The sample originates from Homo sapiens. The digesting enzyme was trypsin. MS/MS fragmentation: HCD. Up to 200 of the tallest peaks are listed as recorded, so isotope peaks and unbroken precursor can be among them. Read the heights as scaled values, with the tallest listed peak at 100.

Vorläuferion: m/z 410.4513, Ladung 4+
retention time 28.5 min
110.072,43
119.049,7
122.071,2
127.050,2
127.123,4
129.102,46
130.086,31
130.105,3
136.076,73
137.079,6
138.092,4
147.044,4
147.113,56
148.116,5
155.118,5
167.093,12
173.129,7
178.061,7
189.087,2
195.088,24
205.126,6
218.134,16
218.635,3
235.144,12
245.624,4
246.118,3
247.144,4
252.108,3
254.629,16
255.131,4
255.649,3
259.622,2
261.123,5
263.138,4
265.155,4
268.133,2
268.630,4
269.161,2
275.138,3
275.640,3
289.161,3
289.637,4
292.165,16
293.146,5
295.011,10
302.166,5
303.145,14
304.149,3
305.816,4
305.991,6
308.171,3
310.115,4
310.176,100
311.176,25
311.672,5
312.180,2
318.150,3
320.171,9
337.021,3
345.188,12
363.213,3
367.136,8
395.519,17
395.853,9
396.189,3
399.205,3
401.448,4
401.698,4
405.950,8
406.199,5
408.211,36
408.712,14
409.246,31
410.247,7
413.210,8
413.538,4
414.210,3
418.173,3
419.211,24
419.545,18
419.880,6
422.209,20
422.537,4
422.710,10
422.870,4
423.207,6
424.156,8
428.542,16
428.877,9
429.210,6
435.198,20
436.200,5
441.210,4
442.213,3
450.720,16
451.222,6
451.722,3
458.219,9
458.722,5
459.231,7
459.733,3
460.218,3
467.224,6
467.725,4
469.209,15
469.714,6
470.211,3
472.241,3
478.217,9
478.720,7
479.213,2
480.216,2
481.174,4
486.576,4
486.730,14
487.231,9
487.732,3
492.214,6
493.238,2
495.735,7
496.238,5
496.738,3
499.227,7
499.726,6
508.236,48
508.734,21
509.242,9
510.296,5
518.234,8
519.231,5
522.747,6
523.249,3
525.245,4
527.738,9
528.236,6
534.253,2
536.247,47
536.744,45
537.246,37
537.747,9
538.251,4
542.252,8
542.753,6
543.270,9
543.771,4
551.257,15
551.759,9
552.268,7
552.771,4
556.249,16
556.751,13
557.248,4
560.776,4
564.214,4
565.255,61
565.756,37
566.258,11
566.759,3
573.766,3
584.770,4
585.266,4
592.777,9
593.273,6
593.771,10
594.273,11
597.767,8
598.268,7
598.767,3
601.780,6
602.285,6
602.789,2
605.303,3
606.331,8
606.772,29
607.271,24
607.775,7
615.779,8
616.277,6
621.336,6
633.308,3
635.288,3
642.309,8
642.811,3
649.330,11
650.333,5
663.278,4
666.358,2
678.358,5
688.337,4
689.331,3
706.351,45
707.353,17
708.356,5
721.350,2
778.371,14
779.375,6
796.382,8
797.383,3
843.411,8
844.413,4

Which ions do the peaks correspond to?
147.113 y1 +K, 310.176 y2 +Y, 205.126 y3^2 +V, 510.296 y4 +T, 255.649 y4^2, 796.382 y8, 467.224 y9^2 +H, 495.735 y10^2 +G, 320.171 b2 +YR, 435.198 b3 +D, 536.247 b4 +T, 268.630 b4^2, 649.330 b5 +L, 706.351 b6 +G, 843.411 b7 +H, 422.209 b7^2, 450.720 b8^2 +G, 508.236 b9^2 +N(deam), 565.255 b11^2 +GG, 615.779 b12^2 +T, 129.102 y1-18, 130.086 y1-17, 292.165 y2-18, 293.146 y2-17, 606.331 y6-18, 721.350 y7-18, 778.371 y8-18, 458.219 y9-18^2, 486.730 y10-18^2, 543.270 y11-18^2, 303.145 b2-17, 418.173 b3-17, 518.234 b4-18, 259.622 b4-18^2, 688.337 b6-18, 689.331 b6-17, 499.227 b9-18^2, 527.738 b10-18^2, 556.249 b11-18^2, 606.772 b12-18^2, 621.336 a5, 678.358 a6, 405.950 precursor-18^4, 406.199 precursor-17^4, 167.093 int(GH-28), 195.088 int(GH), 235.144 int(VY-28), 252.108 int(GHG), 263.138 int(VY), 308.171 int(LGH), 310.115 int(HGN(deam)), 367.136 int(GHGN(deam)), 110.072 H immonium, 136.076 Y immonium, 130.105 y1-18 13C, 137.079 Y immonium 13C, 148.116 y1 13C, 304.149 b2-17 13C, 311.176 y2 13C, 312.180 y2 13C2, 422.710 b7^2 13C, 436.200 b3 13C, 451.222 b8^2 13C, 451.722 b8^2 13C2, 458.722 y9-18^2 13C, 467.725 y9^2 13C, 487.231 y10-18^2 13C, 487.732 y10-18^2 13C2, 496.238 y10^2 13C, 496.738 y10^2 13C2, 499.726 b9-18^2 13C, 508.734 b9^2 13C, 528.236 b10-18^2 13C, 543.771 y11-18^2 13C, 556.751 b11-18^2 13C, 557.248 b11-18^2 13C2, 565.756 b11^2 13C, 566.258 b11^2 13C2, 566.759 b11^2 13C3, 607.271 b12-18^2 13C, 607.775 b12-18^2 13C2, 616.277 b12^2 13C, 650.333 b5 13C, 707.353 b6 13C, 708.356 b6 13C2, 779.375 y8-18 13C, 797.383 y8 13C, 844.413 b7 13C

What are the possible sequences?
YRDTLGHGN(deam)GGTVYK - high, 99%

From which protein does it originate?
Dual specificity mitogen-activated protein kinase kinase 5 (MAP2K5, Q13163), residues 168 to 182.

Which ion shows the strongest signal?
m/z 310.176 represents y2, namely the last 2 residues (YK), charge 1+.